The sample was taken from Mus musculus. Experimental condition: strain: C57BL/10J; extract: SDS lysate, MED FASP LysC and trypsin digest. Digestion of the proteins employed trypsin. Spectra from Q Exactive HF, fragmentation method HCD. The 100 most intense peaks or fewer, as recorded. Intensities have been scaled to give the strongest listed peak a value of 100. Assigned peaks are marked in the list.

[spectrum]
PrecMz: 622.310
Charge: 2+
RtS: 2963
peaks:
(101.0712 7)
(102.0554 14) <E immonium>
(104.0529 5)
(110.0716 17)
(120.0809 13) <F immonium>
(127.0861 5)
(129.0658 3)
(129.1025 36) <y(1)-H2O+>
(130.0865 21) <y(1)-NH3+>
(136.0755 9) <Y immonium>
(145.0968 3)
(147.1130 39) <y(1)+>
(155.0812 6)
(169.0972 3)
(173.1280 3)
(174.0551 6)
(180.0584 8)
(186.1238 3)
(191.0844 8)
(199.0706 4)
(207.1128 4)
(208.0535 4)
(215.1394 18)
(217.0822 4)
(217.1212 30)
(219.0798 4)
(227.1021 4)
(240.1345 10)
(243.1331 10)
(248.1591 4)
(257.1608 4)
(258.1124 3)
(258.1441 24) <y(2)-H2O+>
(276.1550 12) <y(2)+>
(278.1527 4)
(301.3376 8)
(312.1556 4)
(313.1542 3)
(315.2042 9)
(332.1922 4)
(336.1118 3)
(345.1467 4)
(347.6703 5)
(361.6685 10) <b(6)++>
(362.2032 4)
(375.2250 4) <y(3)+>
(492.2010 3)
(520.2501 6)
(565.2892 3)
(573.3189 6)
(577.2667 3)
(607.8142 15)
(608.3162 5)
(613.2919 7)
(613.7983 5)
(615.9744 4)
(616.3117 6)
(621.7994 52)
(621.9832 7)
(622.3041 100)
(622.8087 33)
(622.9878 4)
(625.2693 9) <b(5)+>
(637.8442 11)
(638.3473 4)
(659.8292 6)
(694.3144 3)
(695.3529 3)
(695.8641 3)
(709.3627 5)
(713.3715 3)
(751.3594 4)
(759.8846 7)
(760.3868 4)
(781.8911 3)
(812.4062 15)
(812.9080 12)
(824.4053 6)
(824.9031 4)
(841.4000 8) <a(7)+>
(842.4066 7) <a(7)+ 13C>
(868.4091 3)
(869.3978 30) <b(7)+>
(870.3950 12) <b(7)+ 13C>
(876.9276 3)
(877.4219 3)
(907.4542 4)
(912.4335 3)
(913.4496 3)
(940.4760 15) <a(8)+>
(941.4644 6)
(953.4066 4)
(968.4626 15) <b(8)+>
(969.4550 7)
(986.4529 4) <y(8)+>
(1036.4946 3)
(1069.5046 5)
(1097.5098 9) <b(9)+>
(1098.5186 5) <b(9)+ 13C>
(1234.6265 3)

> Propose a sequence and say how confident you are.
* TRYTCPFVEK (0.99)